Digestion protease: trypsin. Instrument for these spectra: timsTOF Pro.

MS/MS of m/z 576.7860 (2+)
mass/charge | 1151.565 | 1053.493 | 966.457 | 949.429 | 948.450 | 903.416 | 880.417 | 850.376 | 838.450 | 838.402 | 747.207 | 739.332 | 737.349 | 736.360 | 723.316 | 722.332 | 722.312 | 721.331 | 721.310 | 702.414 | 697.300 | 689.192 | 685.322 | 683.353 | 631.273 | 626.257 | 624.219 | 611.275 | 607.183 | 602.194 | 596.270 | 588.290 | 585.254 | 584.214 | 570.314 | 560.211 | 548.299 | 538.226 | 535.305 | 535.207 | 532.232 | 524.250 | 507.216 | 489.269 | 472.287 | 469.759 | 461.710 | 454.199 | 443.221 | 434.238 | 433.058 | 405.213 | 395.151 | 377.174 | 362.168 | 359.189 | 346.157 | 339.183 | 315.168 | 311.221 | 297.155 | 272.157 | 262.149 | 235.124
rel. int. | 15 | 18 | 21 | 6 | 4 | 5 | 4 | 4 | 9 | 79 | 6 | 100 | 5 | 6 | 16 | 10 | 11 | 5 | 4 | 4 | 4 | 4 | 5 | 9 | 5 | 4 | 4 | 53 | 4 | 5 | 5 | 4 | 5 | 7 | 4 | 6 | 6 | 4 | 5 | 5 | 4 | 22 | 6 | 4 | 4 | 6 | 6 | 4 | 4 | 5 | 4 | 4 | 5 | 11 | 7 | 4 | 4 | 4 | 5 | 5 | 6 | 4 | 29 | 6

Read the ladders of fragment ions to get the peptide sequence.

The precursor has m/z 576.7860 and charge 2+, which gives a neutral mass of 1151.557 Da.

Start at 19.018 (water plus a proton) and follow the y series from the C-terminus:
y2 262.149: +243.131 = a gap (could be D + K, or R + S, in either order)
y3 377.174: +115.025 = D
y4 524.250: +147.076 = F
y5 611.275: +87.025 = S
y6 739.332: +128.057 = Q
y7 838.402: +99.070 = V
y8 966.457: +128.055 = Q
y9 1053.493: +87.036 = S
Gap between the last y ion and the whole peptide (MH+): 99.07 = V

These steps get as far as VSQVQSFD[243.131 Da], leaving the gaps open.

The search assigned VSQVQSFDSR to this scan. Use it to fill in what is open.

SR weighs 243.133, for the gap of 243.131.
The whole peptide comes to 1151.557 Da, against 1151.557 measured.

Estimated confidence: 99%
Peaks accounted for: y6 739.332, y7 838.402, y5 611.275, y2 262.149, y4 524.250, y8 966.457, y9 1053.493, y3 377.174, y6-NH3 722.312, b3-H2O 297.155, y8-NH3 949.429, y4-NH3 507.216, y6-H2O 721.331, b3 315.168, int SQVQ 443.221, y8-H2O 948.450